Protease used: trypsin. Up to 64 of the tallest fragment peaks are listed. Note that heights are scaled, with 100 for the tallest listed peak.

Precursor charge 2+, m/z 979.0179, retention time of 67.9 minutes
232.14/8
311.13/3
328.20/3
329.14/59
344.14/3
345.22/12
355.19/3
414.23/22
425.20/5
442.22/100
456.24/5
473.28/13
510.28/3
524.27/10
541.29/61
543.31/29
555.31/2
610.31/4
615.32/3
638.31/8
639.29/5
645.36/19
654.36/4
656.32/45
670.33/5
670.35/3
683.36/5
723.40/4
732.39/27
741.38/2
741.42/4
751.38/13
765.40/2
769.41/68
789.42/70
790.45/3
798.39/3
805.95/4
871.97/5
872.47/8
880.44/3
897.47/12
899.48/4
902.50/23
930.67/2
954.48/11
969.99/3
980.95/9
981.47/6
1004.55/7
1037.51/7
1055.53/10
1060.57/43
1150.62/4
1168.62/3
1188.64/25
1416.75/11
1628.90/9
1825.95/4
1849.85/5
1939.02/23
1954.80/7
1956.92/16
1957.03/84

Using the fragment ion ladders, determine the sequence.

The precursor at m/z 979.0179, charge 2+, has a neutral mass of 1956.021 Da.

Starting from water plus a proton (19.018), the y series reads from the C-terminus:
y2 232.14: +213.12 = a gap that fits G + R, or N + V (order open)
y3 345.22: +113.08 = L/I
y4 473.28: +128.06 = Q
y6 645.36: +172.08 = a gap that fits A + T (order open)
y7 732.39: +87.03 = S
y8 789.42: +57.03 = G
y9 902.50: +113.08 = L/I
y11 1060.57: +158.07 = a gap that fits A + S, or G + T (order open)
y12 1188.64: +128.07 = Q
y14 1416.75: +228.11 = a gap that fits D + L/I, or E + V, or M + P (order open)
y16 1628.90: +212.15 = a gap that fits L/I + V (order open)
Between the last y ion and the whole peptide (MH+): 328.13 = residues not identified by this step

b series, read from the N-terminus, beginning at a proton (1.007):
b? 329.14: +328.13 = residues not identified by this step
b? 442.22: +113.08 = L/I
b? 541.29: +99.07 = V
b? 656.32: +115.03 = D
b? 769.41: +113.09 = L/I
b? 897.47: +128.06 = Q
b? 954.48: +57.01 = G
b? 1055.53: +101.05 = T
b? 1168.62: +113.09 = L/I

Reading, N- to C-terminus: (328.13 Da)LVDLQGTLGS(172.08 Da)QL(213.12 Da) (unresolved stretches are given as masses). I and L are not distinguished.

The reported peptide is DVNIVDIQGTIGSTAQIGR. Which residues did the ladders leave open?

DVN accounts for the 328.13 gap (calc. 328.138).
TA accounts for the 172.08 gap (calc. 172.085).
GR accounts for the 213.12 gap (calc. 213.123).
Its calculated mass is 1956.028 Da, and the precursor gives 1956.021.

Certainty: confident, 99%
Ions assigned: y(2) (232.14); b(3)-H2O (311.13); y(3)-NH3 (328.20); b(3) (329.14); y(3) (345.22); a(4) (414.23); b(4)-NH3 (425.20); b(4) (442.22); VDIQ internal (456.24); y(4) (473.28); b(5)-NH3 (524.27); b(5) (541.29); b(6)-H2O (638.31); b(6)-NH3 (639.29); y(6) (645.36); b(6) (656.32); y(7) (732.39); b(7)-H2O (751.38); b(7) (769.41); y(8) (789.42); y(16)-H2O++ (805.95); y(17)++ (871.97); y(17)++ isotope (872.47); b(8)-NH3 (880.44); b(8) (897.47); y(9) (902.50); b(9) (954.48); b(10)-H2O (1037.51); b(10) (1055.53); y(11) (1060.57); b(11)-H2O (1150.62); b(11) (1168.62); y(12) (1188.64); y(14) (1416.75); y(16) (1628.90); precursor (1957.03)